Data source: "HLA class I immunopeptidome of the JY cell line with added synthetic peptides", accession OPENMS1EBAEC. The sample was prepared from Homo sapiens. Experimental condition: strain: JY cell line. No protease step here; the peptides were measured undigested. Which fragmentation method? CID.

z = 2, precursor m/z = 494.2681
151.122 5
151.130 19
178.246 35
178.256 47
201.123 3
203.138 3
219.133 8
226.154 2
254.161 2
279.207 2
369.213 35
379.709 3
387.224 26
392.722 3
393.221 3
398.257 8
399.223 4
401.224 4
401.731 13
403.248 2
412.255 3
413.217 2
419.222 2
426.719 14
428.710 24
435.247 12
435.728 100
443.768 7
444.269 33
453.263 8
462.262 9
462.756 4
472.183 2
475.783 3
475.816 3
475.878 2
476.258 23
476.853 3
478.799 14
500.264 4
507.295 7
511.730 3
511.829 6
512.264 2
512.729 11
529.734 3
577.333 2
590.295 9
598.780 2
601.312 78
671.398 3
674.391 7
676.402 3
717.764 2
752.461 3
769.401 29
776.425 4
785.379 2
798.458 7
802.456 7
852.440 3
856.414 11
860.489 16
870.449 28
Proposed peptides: {"RPM[Oxidation]VTPATV": "near certain"}
PTMs: oxidation on M3
Molecular formula: C42H74N12O13S
Monoisotopic mass: 986.5219 Da
Mass error: -0.3 ppm
Matched intensity: 44%
Bond coverage: 5 of 8
Taxon: Homo sapiens
Measured neutral mass: 986.522 Da
Order not fixed by the main ion series: R1-P2, M3-V4, P6-A7
Peak labels:
- 201.12: y2-H2O
- 219.13: y2
- 254.16: b2
- 369.21: y4-H2O
- 387.22: y4
- 426.72: b8-H2O²⁺
- 435.73: b8²⁺
- 500.26: b4
- 601.31: b5
- 769.40: b7
- 852.44: b8-H2O
- 870.45: b8